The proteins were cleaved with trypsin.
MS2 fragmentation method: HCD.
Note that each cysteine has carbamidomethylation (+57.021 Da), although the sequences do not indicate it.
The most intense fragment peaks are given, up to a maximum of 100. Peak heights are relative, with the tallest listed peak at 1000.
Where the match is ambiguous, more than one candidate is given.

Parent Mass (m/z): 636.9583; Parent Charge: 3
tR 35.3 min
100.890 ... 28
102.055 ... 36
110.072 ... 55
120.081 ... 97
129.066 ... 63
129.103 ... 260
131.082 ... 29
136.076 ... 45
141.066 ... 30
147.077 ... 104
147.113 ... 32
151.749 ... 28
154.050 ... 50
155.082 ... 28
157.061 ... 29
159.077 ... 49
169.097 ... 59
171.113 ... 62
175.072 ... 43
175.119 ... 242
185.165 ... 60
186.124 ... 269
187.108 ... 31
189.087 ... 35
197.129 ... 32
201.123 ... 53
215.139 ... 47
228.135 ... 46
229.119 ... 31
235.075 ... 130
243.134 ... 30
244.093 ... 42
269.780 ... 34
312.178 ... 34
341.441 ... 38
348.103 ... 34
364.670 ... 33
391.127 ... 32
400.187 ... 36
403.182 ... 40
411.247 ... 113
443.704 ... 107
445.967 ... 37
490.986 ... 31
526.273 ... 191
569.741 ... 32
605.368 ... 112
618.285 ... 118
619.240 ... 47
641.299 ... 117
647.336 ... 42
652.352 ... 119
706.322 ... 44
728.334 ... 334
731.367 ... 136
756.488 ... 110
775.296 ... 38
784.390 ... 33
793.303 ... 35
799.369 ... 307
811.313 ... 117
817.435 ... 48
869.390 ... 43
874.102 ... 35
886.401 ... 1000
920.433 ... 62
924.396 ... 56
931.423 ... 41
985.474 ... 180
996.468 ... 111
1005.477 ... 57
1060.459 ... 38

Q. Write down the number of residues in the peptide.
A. Residues: 18.

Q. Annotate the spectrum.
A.
m/z 175.119: y1
m/z 312.178: y2
m/z 411.247: y3
m/z 526.273: y4
m/z 641.299: y5
m/z 728.334: y6
m/z 364.670: y6 2+
m/z 799.369: y7
m/z 400.187: y7 2+
m/z 886.401: y8
m/z 443.704: y8 2+
m/z 985.474: y9
m/z 175.072: b2
m/z 811.313: b8
m/z 924.396: b9
m/z 157.061: b2-H2O
m/z 244.093: b3-H2O
m/z 391.127: b4-H2O
m/z 793.303: b8-H2O
m/z 147.077: a2
m/z 131.082: SA-CO internal
m/z 141.066: SA-H2O internal
m/z 159.077: SA internal
m/z 169.097: VS-H2O internal
m/z 187.108: VS internal
m/z 201.123: SI internal
m/z 229.119: ID internal
m/z 235.075: SM[+15.9949] internal
m/z 403.182: SSID internal
m/z 110.072: immonium H

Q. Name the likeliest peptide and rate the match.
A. SSSM[+15.9949]SSIDLVSASDDVHR
Confidence: 0.99
Other possibilities: none

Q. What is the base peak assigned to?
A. m/z 886.401 is labelled y8, which refers to the last 8 residues (SASDDVHR), charge 1+.

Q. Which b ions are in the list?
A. b2, b8 and b9.

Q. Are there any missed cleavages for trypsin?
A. Missed cleavages: none.

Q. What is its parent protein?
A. Ceramide transfer protein (CERT1, Q9Y5P4, Homo sapiens), residues 375 to 392.